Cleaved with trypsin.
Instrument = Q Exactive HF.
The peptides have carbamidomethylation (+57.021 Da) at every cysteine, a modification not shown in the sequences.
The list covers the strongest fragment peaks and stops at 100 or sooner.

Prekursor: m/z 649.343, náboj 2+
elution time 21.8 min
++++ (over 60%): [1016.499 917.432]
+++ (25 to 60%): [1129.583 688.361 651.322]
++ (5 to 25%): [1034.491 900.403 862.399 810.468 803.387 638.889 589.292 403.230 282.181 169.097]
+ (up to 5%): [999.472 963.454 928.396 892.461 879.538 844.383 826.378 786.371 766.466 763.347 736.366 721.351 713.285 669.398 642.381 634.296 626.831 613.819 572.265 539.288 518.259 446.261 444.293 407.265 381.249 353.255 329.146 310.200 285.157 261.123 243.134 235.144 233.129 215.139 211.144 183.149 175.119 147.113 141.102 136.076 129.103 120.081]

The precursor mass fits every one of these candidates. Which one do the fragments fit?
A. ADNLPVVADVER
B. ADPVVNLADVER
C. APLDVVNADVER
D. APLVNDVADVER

Option D, APLVNDVADVER. Per candidate, the matched b and y ions number 6 for A, 5 for B, 9 for C and 13 for D.

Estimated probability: 99%
Peaks accounted for: y8 (917.432), y9 (1016.499), y10 (1129.583), y6 (688.361), y7 (803.387), y5 (589.292), y3 (403.230), y8-NH3 (900.403), b3 (282.181), b2 (169.097), y11++ (613.819), internal PL (211.144), y1 (175.119), y9-NH3 (999.472), internal PL-CO (183.149), y4 (518.259), a4 (353.255), a2 (141.102), internal VND (329.146), y5-NH3 (572.265), b4 (381.249)